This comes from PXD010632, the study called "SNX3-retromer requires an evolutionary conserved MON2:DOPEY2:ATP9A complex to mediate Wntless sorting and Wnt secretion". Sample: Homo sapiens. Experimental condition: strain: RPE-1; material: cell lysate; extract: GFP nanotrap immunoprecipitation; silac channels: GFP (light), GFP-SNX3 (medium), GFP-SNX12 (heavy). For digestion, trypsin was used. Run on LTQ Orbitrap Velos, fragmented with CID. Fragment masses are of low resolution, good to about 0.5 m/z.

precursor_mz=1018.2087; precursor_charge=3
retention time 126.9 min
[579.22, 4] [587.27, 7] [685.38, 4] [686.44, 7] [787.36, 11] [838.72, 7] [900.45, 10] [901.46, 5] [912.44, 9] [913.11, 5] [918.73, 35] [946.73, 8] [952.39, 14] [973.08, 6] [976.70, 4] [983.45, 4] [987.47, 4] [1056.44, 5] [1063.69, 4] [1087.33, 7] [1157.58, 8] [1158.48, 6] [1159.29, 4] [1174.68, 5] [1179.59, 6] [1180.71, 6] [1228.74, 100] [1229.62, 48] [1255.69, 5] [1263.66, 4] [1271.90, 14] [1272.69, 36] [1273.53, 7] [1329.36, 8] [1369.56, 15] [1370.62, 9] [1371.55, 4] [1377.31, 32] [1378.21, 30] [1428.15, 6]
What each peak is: 587.27 y4 | 686.44 y5 +V | 787.36 y6 +T | 900.45 y7 +L | 1056.44 y9 +GV | 1157.58 y10 +T | 1272.69 y11 +D | 1369.56 y12 +P | 1228.74 y22^2 | 1271.90 y23^2 +S | 1377.31 y25^2 +PL | 918.73 y25^3 | 952.39 y26^3 +T | 1255.69 y11-NH3 | 901.46 y7 M+1 | 1158.48 y10 M+1 | 1273.53 y11 M+1 | 1370.62 y12 M+1
Top hit: VVTPLSPPTNLHLEANPDTGVLTVSWER(+10)
Certainty: fairly confident
Error: +4.5 ppm; Share of listed intensity explained: 63%; Bonds covered: 12 of 27; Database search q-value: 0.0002; Source protein: Fibronectin (FN1, P02751); Protein's organism: Homo sapiens; Residues the ladder does not order: P4-L5, P7-N16, G20-V21, S25-R28